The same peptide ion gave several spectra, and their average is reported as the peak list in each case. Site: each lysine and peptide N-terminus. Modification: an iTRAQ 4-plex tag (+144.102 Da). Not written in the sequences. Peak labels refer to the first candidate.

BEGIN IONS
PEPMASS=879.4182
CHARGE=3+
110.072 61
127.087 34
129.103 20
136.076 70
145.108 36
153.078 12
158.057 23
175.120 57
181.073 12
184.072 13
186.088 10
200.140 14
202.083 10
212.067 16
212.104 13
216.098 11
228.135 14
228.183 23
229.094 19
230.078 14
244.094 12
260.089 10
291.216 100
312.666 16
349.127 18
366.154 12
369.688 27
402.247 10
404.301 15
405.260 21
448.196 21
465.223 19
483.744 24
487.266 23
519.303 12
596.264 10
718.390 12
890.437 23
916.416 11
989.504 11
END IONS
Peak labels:
110.072 → H immonium
136.076 → Y immonium
145.108 → tag ion
291.216 → y1
312.666 → b4²⁺
366.154 → int(HNN)
369.688 → b5²⁺
405.260 → y2
487.266 → b3
519.303 → y3
Sequences that fit:
- NDIHNLYYMEENVSHNNNK (90%)
Modifications: only the fixed ones
Chemical formula: C107[13C]6H170N32[15N]2O37S
Theoretical neutral mass: 2635.2329 Da
Taxon: Plasmodium falciparum
Order not fixed by the main ion series: N1-I3, L6-N16

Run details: The origin of the sample is Plasmodium falciparum. Fragmentation | HCD.